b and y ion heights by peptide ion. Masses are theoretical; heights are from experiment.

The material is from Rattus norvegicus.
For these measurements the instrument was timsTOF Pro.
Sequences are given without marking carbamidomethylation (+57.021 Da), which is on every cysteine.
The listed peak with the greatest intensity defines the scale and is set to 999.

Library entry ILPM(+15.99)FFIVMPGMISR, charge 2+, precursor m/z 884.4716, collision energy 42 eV
563.297 ... 112 [y(5)]
660.350 ... 228 [y(6)]
765.400 ... 999 [b(6)]
791.390 ... 145 [y(7)]
890.459 ... 330 [y(8)]
1003.543 ... 121 [y(9)]
1297.680 ... 184 [y(11)]

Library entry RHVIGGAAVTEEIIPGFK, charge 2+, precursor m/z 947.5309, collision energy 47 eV
294.181 ... 420 [y(2)]
393.236 ... 295 [b(3)]
448.255 ... 999 [y(4)]
561.340 ... 465 [y(5)]
674.424 ... 285 [y(6)]
691.400 ... 575 [b(7)]
803.466 ... 235 [y(7)]
861.505 ... 165 [b(9)]
962.553 ... 280 [b(10)]
1033.556 ... 410 [y(9)]
1220.638 ... 165 [b(12)]
1333.722 ... 305 [b(13)]
1388.742 ... 55 [y(14)]
1446.806 ... 190 [b(14)]

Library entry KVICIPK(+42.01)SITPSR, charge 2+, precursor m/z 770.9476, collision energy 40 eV
228.171 ... 92 [b(2)]
341.255 ... 233 [b(3)]
359.204 ... 244 [y(3)]
460.251 ... 173 [y(4)]
501.285 ... 246 [b(4)]
573.336 ... 127 [y(5)]
614.369 ... 502 [b(5)]
660.367 ... 69 [y(6)]
711.422 ... 111 [b(6)]
830.473 ... 101 [y(7)]
881.528 ... 73 [b(7)]
927.526 ... 999 [y(8)]
968.560 ... 94 [b(8)]
1040.610 ... 172 [y(9)]
1081.644 ... 116 [b(9)]
1182.692 ... 21 [b(10)]
1200.641 ... 162 [y(10)]
1313.725 ... 74 [y(11)]
1412.793 ... 94 [y(12)]

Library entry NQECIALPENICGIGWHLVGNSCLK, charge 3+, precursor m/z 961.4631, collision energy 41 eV
532.182 ... 648 [b(4)]
645.266 ... 680 [b(5)]
678.324 ... 845 [y(6)]
716.303 ... 516 [b(6)]
829.387 ... 746 [b(7)]
857.432 ... 999 [y(15)++]
890.476 ... 121 [y(8)]
1027.501 ... 604 [y(18)++]
1084.043 ... 220 [y(19)++]
1119.562 ... 428 [y(20)++]
1176.104 ... 856 [y(21)++]
1270.636 ... 362 [y(11)]